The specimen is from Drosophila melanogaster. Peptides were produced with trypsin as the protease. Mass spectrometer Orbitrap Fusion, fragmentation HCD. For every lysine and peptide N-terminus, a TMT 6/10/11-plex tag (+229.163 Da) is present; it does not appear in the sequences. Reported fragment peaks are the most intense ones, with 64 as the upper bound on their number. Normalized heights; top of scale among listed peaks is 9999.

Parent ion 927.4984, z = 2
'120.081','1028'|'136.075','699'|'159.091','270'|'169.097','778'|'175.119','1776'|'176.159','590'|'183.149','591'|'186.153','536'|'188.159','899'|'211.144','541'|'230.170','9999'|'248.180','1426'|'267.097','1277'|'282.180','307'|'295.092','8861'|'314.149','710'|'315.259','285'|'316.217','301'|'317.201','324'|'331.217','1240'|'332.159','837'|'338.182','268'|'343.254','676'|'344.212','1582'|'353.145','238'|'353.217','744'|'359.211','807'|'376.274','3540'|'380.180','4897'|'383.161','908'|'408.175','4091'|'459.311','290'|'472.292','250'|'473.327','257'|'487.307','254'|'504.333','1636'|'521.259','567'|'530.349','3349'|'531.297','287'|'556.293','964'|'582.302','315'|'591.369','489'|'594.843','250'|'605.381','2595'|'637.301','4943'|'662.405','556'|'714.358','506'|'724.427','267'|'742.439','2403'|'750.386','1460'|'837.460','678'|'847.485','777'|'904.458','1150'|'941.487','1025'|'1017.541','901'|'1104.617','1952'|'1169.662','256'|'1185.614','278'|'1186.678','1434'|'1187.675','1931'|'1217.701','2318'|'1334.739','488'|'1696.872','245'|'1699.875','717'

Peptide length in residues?
14 residues in total.

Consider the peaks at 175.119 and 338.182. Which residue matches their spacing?
The two peaks differ by 163.063; this matches tyrosine (Y), residue mass 163.063.

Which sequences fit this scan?
EYDLPGLPALAFYR
Chance of being right: 0.99

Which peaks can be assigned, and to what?
175.119 y1+, 338.182 y2+, 837.460 y7+, 1104.617 y10+, 1217.701 y11+, 359.211 b1+, 637.301 b3+, 750.386 b4+, 904.458 b6+, 1017.541 b7+, 331.217 a1+, 282.180 internal-LPA, 353.217 internal-PALA, 120.081 Imm-F, 136.075 Imm-Y, 230.170 whole tag

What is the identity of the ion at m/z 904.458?
Assignment for m/z 904.458: b6+, i.e. the first 6 residues (EYDLPG), charge 1+.

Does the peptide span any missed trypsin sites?
No.

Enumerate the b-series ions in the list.
b1, b3, b4, b6 and b7.